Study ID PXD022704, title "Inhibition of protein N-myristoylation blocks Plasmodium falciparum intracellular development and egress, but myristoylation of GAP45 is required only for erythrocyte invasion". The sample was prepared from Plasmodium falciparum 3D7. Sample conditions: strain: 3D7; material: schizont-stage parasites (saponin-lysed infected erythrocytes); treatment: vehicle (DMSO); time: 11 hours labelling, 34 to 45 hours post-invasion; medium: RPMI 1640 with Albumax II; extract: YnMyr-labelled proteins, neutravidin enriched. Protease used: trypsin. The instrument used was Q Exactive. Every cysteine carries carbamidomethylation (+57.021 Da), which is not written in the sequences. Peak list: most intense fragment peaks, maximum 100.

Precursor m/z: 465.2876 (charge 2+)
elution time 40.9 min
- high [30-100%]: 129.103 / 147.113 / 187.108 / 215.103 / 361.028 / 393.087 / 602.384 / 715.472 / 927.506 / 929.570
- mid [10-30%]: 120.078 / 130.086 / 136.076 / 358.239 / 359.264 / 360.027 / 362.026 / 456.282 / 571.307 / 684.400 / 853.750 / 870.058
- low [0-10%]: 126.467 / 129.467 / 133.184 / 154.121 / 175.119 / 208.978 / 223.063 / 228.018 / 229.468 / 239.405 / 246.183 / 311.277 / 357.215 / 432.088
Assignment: DVLKDIVK - 99%
Modifications: none | Explained intensity: 65% | Bond coverage: 6 of 7 | Taxon: Plasmodium falciparum | Neutral mass: 928.561 Da | Residues the ladder does not order: D1-V2
Explained peaks: 129.10 y1-H2O, 130.09 y1-NH3, 147.11 y1, 187.11 a2, 215.10 b2, 246.18 y2, 357.22 int LKD, 358.24 y6 2+, 359.26 y3, 456.28 b4, 571.31 b5, 602.38 y5, 684.40 b6, 715.47 y6, 929.57 prec